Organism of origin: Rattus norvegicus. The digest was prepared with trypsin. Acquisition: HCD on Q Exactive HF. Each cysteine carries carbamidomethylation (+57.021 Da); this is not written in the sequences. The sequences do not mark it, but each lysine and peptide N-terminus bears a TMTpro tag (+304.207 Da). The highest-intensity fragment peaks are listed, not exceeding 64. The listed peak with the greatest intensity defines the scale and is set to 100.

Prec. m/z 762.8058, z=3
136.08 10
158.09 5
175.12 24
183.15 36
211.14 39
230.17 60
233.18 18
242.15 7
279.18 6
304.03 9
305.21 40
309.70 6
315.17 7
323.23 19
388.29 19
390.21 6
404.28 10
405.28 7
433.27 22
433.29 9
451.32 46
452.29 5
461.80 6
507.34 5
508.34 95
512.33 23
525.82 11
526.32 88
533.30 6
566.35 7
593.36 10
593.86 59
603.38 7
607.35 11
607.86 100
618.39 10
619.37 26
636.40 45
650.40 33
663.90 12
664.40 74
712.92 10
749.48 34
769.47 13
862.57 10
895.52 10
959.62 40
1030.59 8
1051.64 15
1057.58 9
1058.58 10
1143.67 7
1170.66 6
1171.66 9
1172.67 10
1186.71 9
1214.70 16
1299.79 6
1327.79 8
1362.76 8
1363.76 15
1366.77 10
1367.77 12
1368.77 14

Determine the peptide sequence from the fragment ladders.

The precursor sits at m/z 762.8058 with charge 3+, so the neutral mass is 2285.396 Da.

y-ion series, C-terminus onward, starting at 19.018 (water plus a proton):
y1 451.32: +432.30 = K(+304.21)
y2 508.34: +57.02 = G
y3 636.40: +128.06 = Q
y4 749.48: +113.08 = L/I
y5 862.57: +113.09 = L/I
y6 959.62: +97.05 = P
MH+ minus the last y ion: 1326.78 = an unassigned stretch

Beginning at a proton (1.007), read the b ions from the N-terminus:
b1 433.27: +432.26 = Q with the terminal +304.21
b 1051.64: +618.37 = a gap that may be K(+304.21) + W (this step gives no order)
b 1214.70: +163.06 = Y
b 1327.79: +113.09 = L/I

From these steps alone: Q<618.37>YLPLLQGK. I and L are not distinguished.

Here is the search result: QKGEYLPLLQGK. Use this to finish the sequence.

K(tmtpro)GE weighs 618.366, for the gap of 618.37.
Its calculated mass is 2285.393 Da, and the precursor gives 2285.396.

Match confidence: 0.99
Explained peaks: immonium Y 136.08; int. LP-CO 183.15; int. LP 211.14; int. LQ 242.15; tag ion 305.21; a1 405.28; b1 433.27; b2++ 433.29; y1 451.32; int. PLLQ 452.29; b3++ 461.80; y2 508.34; b4++ 526.32; b5++ 607.86; y8++ 618.39; y3-NH3 619.37; y3 636.40; b6++ 664.40; b7++ 712.92; y4 749.48; b8++ 769.47; y5 862.57; y6 959.62; b4 1051.64; a5 1186.71; b5 1214.70; a6 1299.79; b6 1327.79